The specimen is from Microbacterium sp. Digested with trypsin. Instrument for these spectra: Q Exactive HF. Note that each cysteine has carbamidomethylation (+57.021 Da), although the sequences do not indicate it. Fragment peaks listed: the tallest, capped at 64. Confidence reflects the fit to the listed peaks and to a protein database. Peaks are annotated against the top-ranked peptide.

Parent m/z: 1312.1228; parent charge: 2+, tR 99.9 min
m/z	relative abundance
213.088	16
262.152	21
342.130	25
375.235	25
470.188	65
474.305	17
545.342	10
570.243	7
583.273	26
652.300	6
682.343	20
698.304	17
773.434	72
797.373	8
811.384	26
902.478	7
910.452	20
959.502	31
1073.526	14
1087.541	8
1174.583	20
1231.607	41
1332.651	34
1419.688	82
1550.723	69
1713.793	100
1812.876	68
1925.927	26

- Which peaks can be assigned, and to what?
  y2+: 262.152
y3+: 375.235
y4+: 474.305
y5+: 545.342
y7+: 773.434
y8+: 902.478
y9+: 959.502
y10+: 1087.541
y11+: 1174.583
y12+: 1231.607
y13+: 1332.651
y14+: 1419.688
y15+: 1550.723
y16+: 1713.793
y17+: 1812.876
y18+: 1925.927
b5+: 570.243
b6+: 698.304
b7+: 811.384
b8+: 910.452
b9+: 1073.526
PD internal: 213.088
PDE internal: 342.130
PDEQ internal: 470.188
PDEQI internal: 583.273
PDEQIV internal: 682.343

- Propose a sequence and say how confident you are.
  DLPDEQIVYMSTGSQGEPMAVLSR (99%)

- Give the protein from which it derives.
  Ribonuclease J (NMQ05_10300, A0ACD4B1R2, Microbacterium maritypicum), residues 294 to 317; it is shared, with other genes numbering 1.